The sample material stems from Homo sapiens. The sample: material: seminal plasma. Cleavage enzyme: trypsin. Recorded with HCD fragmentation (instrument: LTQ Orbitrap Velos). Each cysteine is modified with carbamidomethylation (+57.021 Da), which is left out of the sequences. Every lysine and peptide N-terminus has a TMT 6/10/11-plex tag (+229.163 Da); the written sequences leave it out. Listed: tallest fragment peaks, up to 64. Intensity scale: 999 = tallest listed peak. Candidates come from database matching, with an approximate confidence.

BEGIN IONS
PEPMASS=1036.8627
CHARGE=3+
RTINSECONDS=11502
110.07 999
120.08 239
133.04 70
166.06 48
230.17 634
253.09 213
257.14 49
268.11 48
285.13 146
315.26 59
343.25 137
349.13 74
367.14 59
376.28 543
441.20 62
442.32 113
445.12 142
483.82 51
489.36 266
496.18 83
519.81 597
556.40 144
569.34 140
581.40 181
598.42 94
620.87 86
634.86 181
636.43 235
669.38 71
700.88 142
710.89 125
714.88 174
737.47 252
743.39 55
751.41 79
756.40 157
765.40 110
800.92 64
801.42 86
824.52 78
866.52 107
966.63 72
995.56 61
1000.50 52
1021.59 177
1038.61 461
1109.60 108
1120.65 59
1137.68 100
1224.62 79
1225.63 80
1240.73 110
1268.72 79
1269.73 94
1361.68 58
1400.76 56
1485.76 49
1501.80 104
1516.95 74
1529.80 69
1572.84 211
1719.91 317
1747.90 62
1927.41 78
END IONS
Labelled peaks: y1+ (376.28) | y2+ (489.36) | y3+ (636.43) | y4+ (737.47) | y5+ (866.52) | y6+ (995.56) | y7+ (1109.60) | y8+ (1224.62) | y9+ (1361.68) | b1+ (343.25) | b2+ (442.32) | b3+ (598.42) | b5+ (824.52) | b7+ (1038.61) | b7++ (519.81) | b8+ (1137.68) | b8++ (569.34) | b9+ (1268.72) | b9++ (634.86) | b10++ (714.88) | b11+ (1529.80) | b11++ (765.40) | b12++ (800.92) | b13+ (1747.90) | b15++ (1000.50) | b3-NH3+ (581.40) | b7-NH3+ (1021.59) | b8-NH3+ (1120.65) | b11-H2O++ (756.40) | a1+ (315.26) | a9+ (1240.73) | a11+ (1501.80) | a13+ (1719.91) | internal HD (253.09) | internal FH-CO (257.14) | internal FH (285.13) | internal HDN (367.14) | internal PEVD (441.20) | internal HDNE (496.18) | immonium H (110.07) | immonium F (120.08) | immonium C(cam) (133.04) | tag ion (230.17) | b12++ 13C (801.42) | y8+ 13C (1225.63) | b9+ 13C (1269.73)
Possible sequences:
1. LVRPEVDVMCTAFHDNEETFLK | 0.90
Molecular formula: C132[13C]8H220N32[15N]2O41S2 | Calculated monoisotopic mass: 3107.5826 Da | Mass error: -5.2 ppm | Explained intensity: 84% | Order not shown by the fragments: P4-E5, V6-D7